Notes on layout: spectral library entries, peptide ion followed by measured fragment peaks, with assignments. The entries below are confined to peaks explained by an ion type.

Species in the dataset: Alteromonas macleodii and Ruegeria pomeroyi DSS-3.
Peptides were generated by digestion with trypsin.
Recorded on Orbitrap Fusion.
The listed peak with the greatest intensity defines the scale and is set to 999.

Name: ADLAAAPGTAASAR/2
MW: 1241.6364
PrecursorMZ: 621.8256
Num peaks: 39
157.133 24 internal-LA-CO
159.076 18 a2
169.097 23 internal-AP
175.119 57 y1
185.128 79 internal-LA
187.071 44 b2
201.123 23 internal-DL-CO
214.118 47 internal-AAA
229.117 35 internal-DL
238.118 19 internal-PGT-H2O
256.130 19 internal-PGT
256.165 78 internal-LAA
272.160 28 a3
282.145 29 b3-H2O
300.155 252 b3
327.168 25 internal-APGT
327.203 23 internal-LAAA
343.197 43 a4
353.181 31 b4-H2O
356.689 20 y8-H2O 2+
365.695 57 y8 2+
371.192 153 b4
398.204 40 internal-PGTAA
404.225 21 y4
414.235 60 a5
424.219 24 b5-H2O
442.229 140 b5
475.263 26 y5
513.265 25 b6
576.310 24 y6
633.331 50 y7
712.370 22 y8-H2O
713.358 54 y8-NH3
730.383 999 y8
783.408 16 y9-H2O
784.400 17 y9-NH3
801.420 284 y9
872.457 288 y10
943.494 119 y11
Conf.: confident, 99%

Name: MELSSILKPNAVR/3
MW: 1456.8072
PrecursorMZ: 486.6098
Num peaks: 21
175.119 275 y1
233.095 451 a2
243.080 160 b2-H2O
261.090 369 b2
270.145 280 internal-LSS-H2O
283.140 69 internal-PNA
288.155 142 internal-LSS
342.711 75 y6 2+
401.238 55 internal-LSSI
459.267 44 y4
499.311 110 y9 2+
539.293 64 y5-NH3
542.827 194 y10 2+
556.320 999 y5
599.368 135 y11 2+
663.889 50 y12 2+
684.414 369 y6
797.498 416 y7
910.582 71 y8
997.616 79 y9
1084.645 77 y10
Conf.: confident, 99%